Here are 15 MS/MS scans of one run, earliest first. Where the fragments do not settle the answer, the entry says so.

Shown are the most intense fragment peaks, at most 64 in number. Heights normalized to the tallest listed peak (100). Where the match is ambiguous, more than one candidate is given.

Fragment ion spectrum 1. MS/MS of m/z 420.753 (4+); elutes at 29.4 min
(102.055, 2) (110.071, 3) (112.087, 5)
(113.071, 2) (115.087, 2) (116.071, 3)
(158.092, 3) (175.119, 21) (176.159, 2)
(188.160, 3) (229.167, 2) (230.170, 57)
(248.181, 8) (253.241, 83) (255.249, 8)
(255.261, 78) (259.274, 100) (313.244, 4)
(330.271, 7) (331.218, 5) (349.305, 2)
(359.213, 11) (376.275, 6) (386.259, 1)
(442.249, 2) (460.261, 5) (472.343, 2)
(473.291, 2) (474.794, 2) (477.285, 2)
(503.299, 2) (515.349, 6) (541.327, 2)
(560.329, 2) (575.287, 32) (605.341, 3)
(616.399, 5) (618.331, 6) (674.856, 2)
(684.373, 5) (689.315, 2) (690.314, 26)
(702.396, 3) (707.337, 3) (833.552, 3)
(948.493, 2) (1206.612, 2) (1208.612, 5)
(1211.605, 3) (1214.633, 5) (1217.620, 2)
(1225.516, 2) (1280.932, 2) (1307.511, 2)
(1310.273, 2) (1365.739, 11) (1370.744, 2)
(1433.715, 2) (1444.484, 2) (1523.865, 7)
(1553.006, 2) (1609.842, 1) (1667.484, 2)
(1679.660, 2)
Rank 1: (tmt)-ETDDK(tmt)TK(tmt)R (confidence 90%)
Assigned peaks: Imm-E (102.055) | Imm-R-NH3 (112.087) | y1-NH3 (158.092) | y1 (175.119) | cleaved tag (230.170) | a1 (331.218) | b1 (359.213) | b2-H2O (442.249) | b2 (460.261) | y2-NH3 (515.349) | b3 (575.287) | y3-NH3 (616.399) | b4 (690.314)

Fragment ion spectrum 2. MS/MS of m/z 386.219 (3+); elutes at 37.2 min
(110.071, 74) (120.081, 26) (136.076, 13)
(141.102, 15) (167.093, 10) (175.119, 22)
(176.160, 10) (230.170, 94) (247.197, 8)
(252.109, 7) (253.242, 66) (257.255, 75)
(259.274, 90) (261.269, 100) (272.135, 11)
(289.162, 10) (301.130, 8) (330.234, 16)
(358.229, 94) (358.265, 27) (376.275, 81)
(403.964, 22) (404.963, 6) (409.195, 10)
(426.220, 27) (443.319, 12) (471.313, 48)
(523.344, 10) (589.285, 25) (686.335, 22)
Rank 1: (tmt)-QIPYHNR (confidence 98%)
Assigned peaks: Imm-H (110.071) | Imm-Y (136.076) | y1 (175.119) | cleaved tag (230.170) | y2-NH3 (272.135) | y2 (289.162) | a1 (330.234) | b1 (358.229) | y3-NH3 (409.195) | y3 (426.220) | a2 (443.319) | b2 (471.313) | y4 (589.285) | y5 (686.335)

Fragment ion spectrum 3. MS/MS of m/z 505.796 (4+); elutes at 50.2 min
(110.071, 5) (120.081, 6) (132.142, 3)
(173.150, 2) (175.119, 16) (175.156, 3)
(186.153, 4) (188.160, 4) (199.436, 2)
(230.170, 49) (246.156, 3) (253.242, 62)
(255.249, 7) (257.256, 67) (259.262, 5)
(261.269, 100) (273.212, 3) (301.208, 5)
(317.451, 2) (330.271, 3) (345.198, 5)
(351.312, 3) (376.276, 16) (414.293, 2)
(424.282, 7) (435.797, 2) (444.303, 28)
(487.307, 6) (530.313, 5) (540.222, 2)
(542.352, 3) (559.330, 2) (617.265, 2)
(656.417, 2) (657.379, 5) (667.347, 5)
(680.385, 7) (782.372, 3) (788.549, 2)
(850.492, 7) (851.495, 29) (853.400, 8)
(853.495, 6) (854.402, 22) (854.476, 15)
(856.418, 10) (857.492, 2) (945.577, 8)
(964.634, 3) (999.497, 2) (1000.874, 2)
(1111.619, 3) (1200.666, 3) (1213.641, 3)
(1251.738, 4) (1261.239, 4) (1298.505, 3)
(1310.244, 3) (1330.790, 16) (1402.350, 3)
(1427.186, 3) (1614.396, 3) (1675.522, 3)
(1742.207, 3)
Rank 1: (tmt)-AIQDK(tmt)DEK(tmt)TER (confidence 60%)
Assigned peaks: y1 (175.119) | cleaved tag (230.170) | a1 (273.212) | b1 (301.208) | b2 (414.293) | b3 (542.352) | b4 (657.379) | b9-NH3 2+ (850.492)

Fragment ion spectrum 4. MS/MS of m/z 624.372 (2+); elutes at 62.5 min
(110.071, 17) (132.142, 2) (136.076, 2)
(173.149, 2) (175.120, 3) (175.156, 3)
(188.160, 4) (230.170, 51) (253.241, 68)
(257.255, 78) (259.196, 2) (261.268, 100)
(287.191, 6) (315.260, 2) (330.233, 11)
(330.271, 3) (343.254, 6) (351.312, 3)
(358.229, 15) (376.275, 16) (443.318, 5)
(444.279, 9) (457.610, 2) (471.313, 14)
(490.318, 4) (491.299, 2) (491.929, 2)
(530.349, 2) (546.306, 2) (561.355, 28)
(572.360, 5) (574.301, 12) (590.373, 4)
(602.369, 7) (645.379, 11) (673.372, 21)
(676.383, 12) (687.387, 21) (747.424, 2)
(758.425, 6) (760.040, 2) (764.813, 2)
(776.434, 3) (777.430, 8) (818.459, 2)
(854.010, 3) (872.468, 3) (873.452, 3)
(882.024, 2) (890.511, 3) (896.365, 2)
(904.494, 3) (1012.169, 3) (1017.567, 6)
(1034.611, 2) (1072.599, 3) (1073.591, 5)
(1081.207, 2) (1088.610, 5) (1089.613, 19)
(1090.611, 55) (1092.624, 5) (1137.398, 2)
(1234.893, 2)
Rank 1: (tmt)-QLTDANK(tmt) (confidence 20%) or (tmt)-QLDTANK(tmt) (confidence 15%)
These differ by one swap of neighbours.
Assigned peaks (first sequence): cleaved tag (230.170) | a1 (330.233) | b1 (358.229) | y1 (376.275) | a2 (443.318) | b2 (471.313) | y2 (490.318) | y3 (561.355) | b3 (572.360) | y4 (676.383) | b4 (687.387) | b5 (758.425) | y5 (777.430) | b6 (872.468) | y6 (890.511)

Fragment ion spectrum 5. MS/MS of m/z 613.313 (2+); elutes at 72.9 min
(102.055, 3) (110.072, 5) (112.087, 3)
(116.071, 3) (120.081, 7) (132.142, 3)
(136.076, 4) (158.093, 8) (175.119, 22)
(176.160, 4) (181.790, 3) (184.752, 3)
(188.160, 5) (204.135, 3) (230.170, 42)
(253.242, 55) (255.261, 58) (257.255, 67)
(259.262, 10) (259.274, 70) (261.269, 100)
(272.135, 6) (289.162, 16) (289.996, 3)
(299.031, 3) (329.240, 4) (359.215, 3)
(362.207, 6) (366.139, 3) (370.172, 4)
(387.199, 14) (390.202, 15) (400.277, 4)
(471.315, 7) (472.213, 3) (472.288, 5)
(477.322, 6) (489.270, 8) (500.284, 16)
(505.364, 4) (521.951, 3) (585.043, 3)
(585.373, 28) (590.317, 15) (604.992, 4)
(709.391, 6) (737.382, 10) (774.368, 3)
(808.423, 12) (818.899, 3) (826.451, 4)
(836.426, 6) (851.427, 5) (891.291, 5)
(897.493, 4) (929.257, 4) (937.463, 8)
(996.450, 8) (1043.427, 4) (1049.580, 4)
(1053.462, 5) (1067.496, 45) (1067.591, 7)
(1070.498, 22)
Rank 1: (tmt)-C(cam)VTFAENR (confidence 95%)
Assigned peaks: Imm-E (102.055) | Imm-R-NH3 (112.087) | Imm-F (120.081) | y1-NH3 (158.093) | y1 (175.119) | cleaved tag (230.170) | y2-NH3 (272.135) | y2 (289.162) | a1 (362.207) | b1 (390.202) | y4-NH3 (472.213) | b2 (489.270) | b3 (590.317) | a4 (709.391) | b4 (737.382) | b5 (808.423) | y7 (836.426) | b6 (937.463)

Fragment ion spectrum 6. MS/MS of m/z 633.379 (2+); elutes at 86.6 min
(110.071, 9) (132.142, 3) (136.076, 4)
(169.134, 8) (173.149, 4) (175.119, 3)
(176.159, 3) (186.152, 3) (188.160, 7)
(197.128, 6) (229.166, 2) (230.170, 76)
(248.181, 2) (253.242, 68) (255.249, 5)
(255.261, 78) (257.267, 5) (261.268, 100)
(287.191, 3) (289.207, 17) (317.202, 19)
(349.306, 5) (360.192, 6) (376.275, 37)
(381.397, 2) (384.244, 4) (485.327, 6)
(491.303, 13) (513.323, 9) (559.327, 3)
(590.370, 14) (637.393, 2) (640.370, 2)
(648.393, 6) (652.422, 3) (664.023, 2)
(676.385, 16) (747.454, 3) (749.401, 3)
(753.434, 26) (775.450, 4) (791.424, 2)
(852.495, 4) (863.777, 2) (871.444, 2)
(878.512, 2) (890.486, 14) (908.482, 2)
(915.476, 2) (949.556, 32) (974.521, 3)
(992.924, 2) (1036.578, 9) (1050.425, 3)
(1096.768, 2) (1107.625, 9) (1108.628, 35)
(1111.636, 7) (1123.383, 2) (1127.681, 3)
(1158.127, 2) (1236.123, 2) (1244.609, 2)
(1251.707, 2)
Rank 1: (tmt)-SPVDYVK(tmt) (confidence 30%) or (tmt)-SPVYDVK(tmt) (confidence 25%)
These differ by one swap of neighbours.
Assigned peaks (first sequence): Imm-Y (136.076) | cleaved tag (230.170) | a1 (289.207) | b1 (317.202) | y1 (376.275) | a3 (485.327) | b3 (513.323) | y4 (753.434) | y5 (852.495) | b6 (890.486) | y6 (949.556)

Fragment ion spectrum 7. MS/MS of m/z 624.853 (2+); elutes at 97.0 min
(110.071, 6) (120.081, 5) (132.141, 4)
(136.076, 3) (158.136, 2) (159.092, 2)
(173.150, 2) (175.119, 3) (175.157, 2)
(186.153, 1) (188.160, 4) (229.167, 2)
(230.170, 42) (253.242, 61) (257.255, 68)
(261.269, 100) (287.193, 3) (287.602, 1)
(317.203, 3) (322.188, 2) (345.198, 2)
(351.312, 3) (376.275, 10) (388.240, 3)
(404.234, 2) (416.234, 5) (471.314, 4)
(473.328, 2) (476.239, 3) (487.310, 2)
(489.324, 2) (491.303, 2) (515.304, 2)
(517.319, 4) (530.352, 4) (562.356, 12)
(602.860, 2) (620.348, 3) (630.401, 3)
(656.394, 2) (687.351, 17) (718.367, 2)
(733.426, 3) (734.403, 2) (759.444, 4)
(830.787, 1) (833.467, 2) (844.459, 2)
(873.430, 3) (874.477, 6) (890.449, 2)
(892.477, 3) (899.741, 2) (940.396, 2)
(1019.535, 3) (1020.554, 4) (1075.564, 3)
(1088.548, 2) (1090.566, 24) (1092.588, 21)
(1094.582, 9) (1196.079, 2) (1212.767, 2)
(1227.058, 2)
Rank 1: (tmt)-GEVGDWK(tmt) (confidence 30%)
Assigned peaks: Imm-W (159.092) | cleaved tag (230.170) | b1 (287.193) | y1 (376.275) | a2 (388.240) | b2 (416.234) | a3 (487.310) | b3 (515.304) | y2 (562.356) | b5 (687.351) | y4 (734.403) | y5 (833.467) | b6 (873.430)

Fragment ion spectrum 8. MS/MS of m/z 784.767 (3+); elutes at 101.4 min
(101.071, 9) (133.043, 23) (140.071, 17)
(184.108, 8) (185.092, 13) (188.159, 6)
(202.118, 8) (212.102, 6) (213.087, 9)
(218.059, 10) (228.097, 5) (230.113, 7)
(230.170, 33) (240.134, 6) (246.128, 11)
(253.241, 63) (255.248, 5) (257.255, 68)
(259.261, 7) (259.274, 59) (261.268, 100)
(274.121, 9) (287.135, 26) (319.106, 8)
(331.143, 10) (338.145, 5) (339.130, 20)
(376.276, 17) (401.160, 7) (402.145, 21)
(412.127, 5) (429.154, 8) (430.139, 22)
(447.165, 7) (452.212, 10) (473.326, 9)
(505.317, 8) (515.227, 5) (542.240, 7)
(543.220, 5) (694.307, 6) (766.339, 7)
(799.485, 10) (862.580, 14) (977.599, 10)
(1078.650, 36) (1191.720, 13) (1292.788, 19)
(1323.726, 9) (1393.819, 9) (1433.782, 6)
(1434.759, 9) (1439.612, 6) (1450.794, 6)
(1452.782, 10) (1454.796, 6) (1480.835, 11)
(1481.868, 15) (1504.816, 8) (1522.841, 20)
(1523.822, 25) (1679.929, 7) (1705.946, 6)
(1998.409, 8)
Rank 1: none found

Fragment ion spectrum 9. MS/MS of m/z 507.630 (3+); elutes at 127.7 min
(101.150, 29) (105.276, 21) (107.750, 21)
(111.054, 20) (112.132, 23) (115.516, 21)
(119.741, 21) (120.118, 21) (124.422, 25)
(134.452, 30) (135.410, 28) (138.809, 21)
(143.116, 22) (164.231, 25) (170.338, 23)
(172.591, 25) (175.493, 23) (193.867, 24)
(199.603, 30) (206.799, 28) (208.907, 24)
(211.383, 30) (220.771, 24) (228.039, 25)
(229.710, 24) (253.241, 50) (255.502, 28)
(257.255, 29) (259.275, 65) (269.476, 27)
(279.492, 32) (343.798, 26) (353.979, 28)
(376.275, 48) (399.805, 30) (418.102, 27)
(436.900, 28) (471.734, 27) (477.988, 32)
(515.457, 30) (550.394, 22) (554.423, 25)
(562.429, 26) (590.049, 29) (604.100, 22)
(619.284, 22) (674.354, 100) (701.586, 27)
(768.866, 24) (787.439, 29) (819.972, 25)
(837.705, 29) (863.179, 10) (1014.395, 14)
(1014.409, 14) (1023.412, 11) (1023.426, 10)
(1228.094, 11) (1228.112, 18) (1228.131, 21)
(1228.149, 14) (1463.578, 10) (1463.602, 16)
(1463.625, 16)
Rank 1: not identified

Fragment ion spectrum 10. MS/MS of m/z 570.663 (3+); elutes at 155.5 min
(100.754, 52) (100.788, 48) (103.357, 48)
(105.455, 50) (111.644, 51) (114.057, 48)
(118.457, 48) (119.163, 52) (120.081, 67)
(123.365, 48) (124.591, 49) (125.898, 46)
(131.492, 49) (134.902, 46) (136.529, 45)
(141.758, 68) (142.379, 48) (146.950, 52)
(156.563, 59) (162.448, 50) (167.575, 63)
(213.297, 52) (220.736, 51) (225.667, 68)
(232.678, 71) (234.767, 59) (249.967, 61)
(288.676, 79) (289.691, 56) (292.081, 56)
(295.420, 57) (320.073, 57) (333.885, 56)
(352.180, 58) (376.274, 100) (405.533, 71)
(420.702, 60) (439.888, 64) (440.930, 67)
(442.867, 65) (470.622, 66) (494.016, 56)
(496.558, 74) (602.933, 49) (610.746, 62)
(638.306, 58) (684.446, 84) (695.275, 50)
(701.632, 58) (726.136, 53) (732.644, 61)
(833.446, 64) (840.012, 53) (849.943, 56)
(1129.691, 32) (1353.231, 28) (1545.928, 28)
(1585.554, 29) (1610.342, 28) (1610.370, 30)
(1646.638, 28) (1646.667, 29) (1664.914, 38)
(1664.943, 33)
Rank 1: unassigned

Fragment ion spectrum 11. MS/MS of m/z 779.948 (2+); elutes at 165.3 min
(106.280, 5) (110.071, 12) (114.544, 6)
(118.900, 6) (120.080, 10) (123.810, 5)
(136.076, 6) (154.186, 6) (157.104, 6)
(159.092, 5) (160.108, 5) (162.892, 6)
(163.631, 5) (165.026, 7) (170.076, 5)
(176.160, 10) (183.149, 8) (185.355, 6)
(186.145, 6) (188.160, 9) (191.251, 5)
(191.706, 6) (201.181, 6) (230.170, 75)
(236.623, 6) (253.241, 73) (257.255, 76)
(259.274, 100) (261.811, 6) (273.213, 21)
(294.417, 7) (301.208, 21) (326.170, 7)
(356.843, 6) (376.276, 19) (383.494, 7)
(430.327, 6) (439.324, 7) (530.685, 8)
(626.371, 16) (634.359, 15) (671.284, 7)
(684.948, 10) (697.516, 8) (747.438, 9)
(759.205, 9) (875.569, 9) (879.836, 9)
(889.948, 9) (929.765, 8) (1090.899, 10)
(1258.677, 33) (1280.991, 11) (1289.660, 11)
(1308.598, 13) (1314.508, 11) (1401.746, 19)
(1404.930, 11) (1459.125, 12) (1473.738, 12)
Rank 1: (tmt)-APIDWLEEK(tmt) (confidence 70%)
Assigned peaks: Imm-W (159.092) | cleaved tag (230.170) | a1 (273.213) | b1 (301.208) | y1 (376.276) | b4 (626.371) | y3 (634.359) | y4 (747.438) | y8 (1258.677)

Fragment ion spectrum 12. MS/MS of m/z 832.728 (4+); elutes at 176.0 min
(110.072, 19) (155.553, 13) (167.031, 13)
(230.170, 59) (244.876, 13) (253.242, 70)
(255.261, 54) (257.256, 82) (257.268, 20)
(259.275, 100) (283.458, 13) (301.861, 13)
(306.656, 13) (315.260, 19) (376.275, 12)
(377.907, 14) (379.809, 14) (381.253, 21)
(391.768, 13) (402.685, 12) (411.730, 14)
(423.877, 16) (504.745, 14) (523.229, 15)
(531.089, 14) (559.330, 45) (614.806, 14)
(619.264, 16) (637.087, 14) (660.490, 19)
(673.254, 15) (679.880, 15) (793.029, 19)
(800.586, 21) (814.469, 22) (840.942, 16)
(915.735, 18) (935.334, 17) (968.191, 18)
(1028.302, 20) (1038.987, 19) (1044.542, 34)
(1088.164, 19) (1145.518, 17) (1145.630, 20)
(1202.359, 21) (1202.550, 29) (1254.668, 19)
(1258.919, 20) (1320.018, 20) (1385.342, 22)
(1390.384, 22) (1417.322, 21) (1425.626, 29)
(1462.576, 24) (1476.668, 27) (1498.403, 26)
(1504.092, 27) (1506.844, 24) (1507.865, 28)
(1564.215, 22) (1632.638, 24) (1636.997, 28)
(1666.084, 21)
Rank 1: unknown

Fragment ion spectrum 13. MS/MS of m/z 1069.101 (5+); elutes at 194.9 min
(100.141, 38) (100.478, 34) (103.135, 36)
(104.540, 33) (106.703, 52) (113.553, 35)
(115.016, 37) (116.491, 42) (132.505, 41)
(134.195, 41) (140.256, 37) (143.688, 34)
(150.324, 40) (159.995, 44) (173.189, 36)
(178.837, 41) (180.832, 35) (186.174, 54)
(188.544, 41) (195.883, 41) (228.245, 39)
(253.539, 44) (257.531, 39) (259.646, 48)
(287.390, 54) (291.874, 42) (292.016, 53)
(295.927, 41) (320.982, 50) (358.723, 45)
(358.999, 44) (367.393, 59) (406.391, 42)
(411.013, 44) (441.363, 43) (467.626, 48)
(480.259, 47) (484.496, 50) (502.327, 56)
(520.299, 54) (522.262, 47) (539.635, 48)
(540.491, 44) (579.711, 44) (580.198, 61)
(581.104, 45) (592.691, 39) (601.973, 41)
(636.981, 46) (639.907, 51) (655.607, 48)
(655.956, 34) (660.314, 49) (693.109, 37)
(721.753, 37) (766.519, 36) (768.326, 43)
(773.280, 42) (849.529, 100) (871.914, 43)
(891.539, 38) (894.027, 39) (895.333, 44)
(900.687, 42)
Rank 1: not identified

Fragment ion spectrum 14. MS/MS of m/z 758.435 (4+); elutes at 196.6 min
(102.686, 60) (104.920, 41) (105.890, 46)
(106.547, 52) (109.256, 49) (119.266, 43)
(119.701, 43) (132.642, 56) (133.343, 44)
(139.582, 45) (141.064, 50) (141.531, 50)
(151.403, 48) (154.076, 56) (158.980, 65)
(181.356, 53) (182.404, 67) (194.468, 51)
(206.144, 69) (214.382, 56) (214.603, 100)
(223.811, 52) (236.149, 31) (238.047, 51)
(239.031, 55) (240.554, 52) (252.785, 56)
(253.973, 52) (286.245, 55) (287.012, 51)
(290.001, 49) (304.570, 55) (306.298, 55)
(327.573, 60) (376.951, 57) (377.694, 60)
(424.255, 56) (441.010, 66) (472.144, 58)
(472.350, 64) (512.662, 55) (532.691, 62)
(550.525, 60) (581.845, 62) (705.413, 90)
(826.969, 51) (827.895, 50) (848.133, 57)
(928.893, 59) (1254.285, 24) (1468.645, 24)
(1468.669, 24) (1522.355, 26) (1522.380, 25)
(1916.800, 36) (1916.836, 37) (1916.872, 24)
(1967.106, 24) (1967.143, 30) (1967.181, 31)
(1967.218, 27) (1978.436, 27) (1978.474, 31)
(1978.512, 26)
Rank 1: no reliable match

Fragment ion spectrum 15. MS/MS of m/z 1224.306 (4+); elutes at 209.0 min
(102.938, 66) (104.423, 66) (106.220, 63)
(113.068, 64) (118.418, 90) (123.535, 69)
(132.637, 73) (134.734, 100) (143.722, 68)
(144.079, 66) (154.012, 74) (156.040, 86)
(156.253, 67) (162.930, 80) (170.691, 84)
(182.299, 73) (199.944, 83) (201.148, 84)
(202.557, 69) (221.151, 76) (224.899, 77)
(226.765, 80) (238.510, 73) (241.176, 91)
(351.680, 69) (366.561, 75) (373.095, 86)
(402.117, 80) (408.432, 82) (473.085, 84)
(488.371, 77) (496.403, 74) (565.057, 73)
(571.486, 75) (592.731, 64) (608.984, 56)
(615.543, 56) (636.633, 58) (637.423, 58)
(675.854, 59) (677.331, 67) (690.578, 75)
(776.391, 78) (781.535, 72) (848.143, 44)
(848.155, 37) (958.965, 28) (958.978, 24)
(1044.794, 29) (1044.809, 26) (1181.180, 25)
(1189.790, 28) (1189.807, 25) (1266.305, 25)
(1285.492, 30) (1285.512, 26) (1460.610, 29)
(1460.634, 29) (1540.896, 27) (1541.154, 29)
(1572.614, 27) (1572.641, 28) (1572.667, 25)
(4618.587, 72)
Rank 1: unknown

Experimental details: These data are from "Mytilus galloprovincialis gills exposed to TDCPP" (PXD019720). The material is from Mytilus galloprovincialis. Sample details: run type: fraction series; material: gills; mixed conditions: control, solvent control (acetone) and TDCPP 10 µg/L at 7 and 28 days; extract: high pH reversed-phase peptide fraction; fraction: fraction 4. Protease: trypsin. MS instrument: LTQ Orbitrap Elite.